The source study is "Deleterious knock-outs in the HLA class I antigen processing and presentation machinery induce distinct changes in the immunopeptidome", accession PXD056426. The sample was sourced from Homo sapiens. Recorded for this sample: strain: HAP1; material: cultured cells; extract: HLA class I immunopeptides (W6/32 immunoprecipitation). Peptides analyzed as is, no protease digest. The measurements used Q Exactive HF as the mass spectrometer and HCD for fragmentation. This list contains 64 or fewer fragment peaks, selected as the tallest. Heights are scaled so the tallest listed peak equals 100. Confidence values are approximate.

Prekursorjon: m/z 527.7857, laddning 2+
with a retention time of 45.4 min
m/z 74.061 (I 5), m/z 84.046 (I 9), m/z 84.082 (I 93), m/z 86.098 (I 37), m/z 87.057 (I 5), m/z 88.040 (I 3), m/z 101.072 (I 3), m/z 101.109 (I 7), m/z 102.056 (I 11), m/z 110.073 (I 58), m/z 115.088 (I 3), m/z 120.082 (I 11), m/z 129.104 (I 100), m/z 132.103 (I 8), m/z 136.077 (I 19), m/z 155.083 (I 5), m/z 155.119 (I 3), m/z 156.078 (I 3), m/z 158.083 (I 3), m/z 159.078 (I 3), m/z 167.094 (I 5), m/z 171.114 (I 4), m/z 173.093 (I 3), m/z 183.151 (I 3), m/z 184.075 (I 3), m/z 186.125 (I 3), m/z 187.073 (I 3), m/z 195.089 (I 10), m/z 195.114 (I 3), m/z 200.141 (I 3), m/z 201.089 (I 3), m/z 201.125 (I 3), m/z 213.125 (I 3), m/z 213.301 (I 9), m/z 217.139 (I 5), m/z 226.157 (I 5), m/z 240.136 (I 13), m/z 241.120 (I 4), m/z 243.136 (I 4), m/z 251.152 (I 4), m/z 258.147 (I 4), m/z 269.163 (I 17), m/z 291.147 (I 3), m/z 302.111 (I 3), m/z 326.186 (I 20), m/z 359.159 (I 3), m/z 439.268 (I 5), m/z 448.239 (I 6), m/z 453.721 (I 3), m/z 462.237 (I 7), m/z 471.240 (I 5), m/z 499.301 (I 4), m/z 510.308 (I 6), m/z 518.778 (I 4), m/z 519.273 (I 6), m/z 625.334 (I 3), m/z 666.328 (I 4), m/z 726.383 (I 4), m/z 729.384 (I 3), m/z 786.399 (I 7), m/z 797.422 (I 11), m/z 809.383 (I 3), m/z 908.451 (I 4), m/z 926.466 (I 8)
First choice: KEATDAIGHL
Probability: 0.99
Mods: none
Chemical formula: C45H75N13O16
Theoretical neutral mass: 1053.5455 Da
Mass error: +10.8 ppm
Matched intensity: 59%
Backbone bonds with an ion: 9 of 9
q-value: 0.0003
Residues the ladder does not order: none
Fragment assignments:
m/z 74.061 (I 5) "imm T", m/z 84.046 (I 9) "imm E-H2O", m/z 84.082 (I 93) "imm K-NH3", m/z 86.098 (I 37) "imm L/I", m/z 87.057 (I 5) "none", m/z 88.040 (I 3) "imm D", m/z 101.072 (I 3) "none", m/z 101.109 (I 7) "a1", m/z 102.056 (I 11) "imm E", m/z 110.073 (I 58) "imm H", m/z 115.088 (I 3) "none", m/z 120.082 (I 11) "none", m/z 129.104 (I 100) "none", m/z 132.103 (I 8) "y1", m/z 136.077 (I 19) "none", m/z 155.083 (I 5) "none", m/z 155.119 (I 3) "none", m/z 156.078 (I 3) "none", m/z 158.083 (I 3) "none", m/z 159.078 (I 3) "none", m/z 167.094 (I 5) "none", m/z 171.114 (I 4) "none", m/z 173.093 (I 3) "none", m/z 183.151 (I 3) "none", m/z 184.075 (I 3) "none", m/z 186.125 (I 3) "none", m/z 187.073 (I 3) "none", m/z 195.089 (I 10) "none", m/z 195.114 (I 3) "none", m/z 200.141 (I 3) "none", m/z 201.089 (I 3) "none", m/z 201.125 (I 3) "none", m/z 213.125 (I 3) "none", m/z 213.301 (I 9) "none", m/z 217.139 (I 5) "none", m/z 226.157 (I 5) "none", m/z 240.136 (I 13) "b2-H2O", m/z 241.120 (I 4) "b2-NH3", m/z 243.136 (I 4) "none", m/z 251.152 (I 4) "y2-H2O", m/z 258.147 (I 4) "b2", m/z 269.163 (I 17) "y2", m/z 291.147 (I 3) "none", m/z 302.111 (I 3) "none", m/z 326.186 (I 20) "y3", m/z 359.159 (I 3) "internal ATDA", m/z 439.268 (I 5) "y4", m/z 448.239 (I 6) "none", m/z 453.721 (I 3) "b9-NH3++", m/z 462.237 (I 7) "b9++", m/z 471.240 (I 5) "none", m/z 499.301 (I 4) "none", m/z 510.308 (I 6) "y5", m/z 518.778 (I 4) "precursor-H2O++", m/z 519.273 (I 6) "precursor-NH3++", m/z 625.334 (I 3) "y6", m/z 666.328 (I 4) "none", m/z 726.383 (I 4) "y7", m/z 729.384 (I 3) "b7", m/z 786.399 (I 7) "b8", m/z 797.422 (I 11) "y8", m/z 809.383 (I 3) "none", m/z 908.451 (I 4) "y9-H2O", m/z 926.466 (I 8) "y9"